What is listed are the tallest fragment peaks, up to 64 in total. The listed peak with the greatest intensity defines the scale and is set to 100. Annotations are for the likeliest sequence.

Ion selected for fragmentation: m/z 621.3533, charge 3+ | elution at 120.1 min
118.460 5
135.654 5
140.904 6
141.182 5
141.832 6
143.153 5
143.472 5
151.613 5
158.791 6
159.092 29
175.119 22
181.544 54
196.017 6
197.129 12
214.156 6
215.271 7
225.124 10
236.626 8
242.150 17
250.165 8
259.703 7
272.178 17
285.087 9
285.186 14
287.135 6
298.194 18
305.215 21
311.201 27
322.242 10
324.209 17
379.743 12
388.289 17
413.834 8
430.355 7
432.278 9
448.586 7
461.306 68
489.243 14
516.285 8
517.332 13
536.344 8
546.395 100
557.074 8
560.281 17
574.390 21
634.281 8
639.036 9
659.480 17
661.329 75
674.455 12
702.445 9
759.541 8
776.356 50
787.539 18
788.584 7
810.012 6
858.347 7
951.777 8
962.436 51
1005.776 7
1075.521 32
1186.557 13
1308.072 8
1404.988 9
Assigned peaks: y1 = 175.119, y4 = 489.243, y5 = 560.281, y6 = 661.329, y7 = 776.356, y8 = 962.436, y9 = 1075.521, b2 = 546.395, b3 = 659.480, b4 = 787.539, y2-NH3 = 287.135, y10-NH3 = 1186.557, a4 = 759.541, int(LQ-CO) = 214.156, int(LQ) = 242.150, int(K(tmtpro)LQ) = 674.455, imm(W) = 159.092, whole tag = 305.215
Proposed peptides:
- IK(tmtpro)LQIWDTAGQER | 95%
PTMs: a TMTpro tag on K2; Formula: C77[13C]7H137N21[15N]2O24; Mass error: -0.1 ppm; Neutral mass: 1861.038 Da

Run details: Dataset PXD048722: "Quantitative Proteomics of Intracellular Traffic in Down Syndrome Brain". organism=Mus musculus. The sample: strain: Ts65Dn x B6C3F1 offspring; material: cerebral cortex synaptic fraction; extract: Triton-insoluble synaptic fraction. Digestion protease: trypsin. MS/MS acquired on Orbitrap Fusion.